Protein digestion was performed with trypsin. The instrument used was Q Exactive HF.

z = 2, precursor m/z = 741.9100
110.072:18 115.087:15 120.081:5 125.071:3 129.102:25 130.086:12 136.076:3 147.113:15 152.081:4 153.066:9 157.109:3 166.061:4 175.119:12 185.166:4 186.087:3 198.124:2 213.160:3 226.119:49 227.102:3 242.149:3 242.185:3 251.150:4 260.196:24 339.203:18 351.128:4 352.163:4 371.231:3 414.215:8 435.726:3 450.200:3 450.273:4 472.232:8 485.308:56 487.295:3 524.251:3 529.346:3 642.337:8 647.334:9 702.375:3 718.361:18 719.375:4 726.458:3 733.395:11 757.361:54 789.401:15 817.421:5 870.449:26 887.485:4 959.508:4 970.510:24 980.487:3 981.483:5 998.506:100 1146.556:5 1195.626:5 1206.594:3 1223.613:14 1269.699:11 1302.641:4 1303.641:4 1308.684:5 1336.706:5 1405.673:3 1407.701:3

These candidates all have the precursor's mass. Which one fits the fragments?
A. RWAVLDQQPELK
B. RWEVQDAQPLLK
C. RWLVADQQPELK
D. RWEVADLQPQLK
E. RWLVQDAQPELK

Best fit: D

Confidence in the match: 99%
Peak identities: y1 147.113; y2 260.196; y4 485.308; y6 726.458; b3 472.232; b5 642.337; b6 757.361; b7 870.449; b7++ 435.726; b8 998.506; b10 1223.613; b11 1336.706; y1-H2O 129.102; y1-NH3 130.086; y2-H2O 242.185; y3-NH3 371.231; y11-H2O 1308.684; b8-H2O 980.487; b8-NH3 981.483; b10-NH3 1206.594; a8 970.510; a10 1195.626; p-NH3++ 733.395; internal QP-CO 198.124; internal QP 226.119; internal LQ 242.149; internal LQP 339.203